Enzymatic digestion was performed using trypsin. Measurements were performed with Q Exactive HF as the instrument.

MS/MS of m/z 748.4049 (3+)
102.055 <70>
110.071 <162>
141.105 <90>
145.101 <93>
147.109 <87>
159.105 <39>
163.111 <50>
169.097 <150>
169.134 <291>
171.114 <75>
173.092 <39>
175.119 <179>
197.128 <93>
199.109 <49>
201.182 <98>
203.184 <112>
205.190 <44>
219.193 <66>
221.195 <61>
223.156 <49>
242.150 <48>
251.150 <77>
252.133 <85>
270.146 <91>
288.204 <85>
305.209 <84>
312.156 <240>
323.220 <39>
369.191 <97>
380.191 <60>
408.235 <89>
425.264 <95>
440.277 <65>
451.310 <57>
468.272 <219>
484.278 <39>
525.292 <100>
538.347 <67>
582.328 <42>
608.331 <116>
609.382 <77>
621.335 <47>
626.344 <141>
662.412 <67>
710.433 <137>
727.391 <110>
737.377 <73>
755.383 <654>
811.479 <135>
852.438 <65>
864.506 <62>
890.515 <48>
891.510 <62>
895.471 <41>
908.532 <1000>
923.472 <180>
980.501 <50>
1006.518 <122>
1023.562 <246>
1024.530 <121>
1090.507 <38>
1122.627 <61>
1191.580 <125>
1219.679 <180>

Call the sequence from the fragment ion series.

The precursor m/z of 748.4049 at charge 3+ translates to a neutral mass of 2242.193 Da.

From a start of water plus a proton (19.018), the y ions read from the C-terminal end:
y1 175.119: +156.101 = R
y2 288.204: +113.085 = L/I
y3 425.264: +137.060 = H
y4 538.347: +113.083 = L/I
y5 609.382: +71.035 = A
y6 710.433: +101.051 = T
y7 811.479: +101.046 = T
y8 908.532: +97.053 = P
y9 1023.562: +115.030 = D
y10 1122.627: +99.065 = V
y11 1219.679: +97.052 = P
Step from the final y ion to the whole peptide (MH+): 1023.52 = an unresolved gap

b fragments, read from the N-terminus, starting with one proton (1.007):
b1 468.272: +467.265 = Y with the terminal +304.21
b2 525.292: +57.020 = G
b3 626.344: +101.052 = T
b4 755.383: +129.039 = E
b5 852.438: +97.055 = P
b6 923.472: +71.034 = A
b7 1024.530: +101.058 = T

The peptide comes out as (+304.21)-YGTEPATPVDPTTAIHLR, calculated mass 2242.190 Da. The mass differences alone cannot distinguish L from I.

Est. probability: 99%
Ion assignments:
mz,ion
908.53,y8
755.38,b4
169.13,int PV-CO
1023.56,y9
312.16,int PVD
468.27,b1
1219.68,y11
923.47,b6
175.12,y1
110.07,imm. H
169.10,int PA
626.34,b3
710.43,y6
811.48,y7
1006.52,b7-H2O
1024.53,b7
608.33,b3-H2O
727.39,a4
525.29,b2
425.26,y3
197.13,int PV
270.15,int PAT
408.24,y3-NH3
252.13,int PAT-H2O
288.20,y2
609.38,y5
251.15,int IH
171.11,int TP-CO
737.38,b4-H2O
102.06,imm. E
538.35,y4
440.28,a1
852.44,b5
891.51,y8-NH3
1122.63,y10
223.16,int IH-CO
199.11,int TP
890.52,y8-H2O
621.34,int PTTAIH
484.28,int PTTAI
173.09,int AT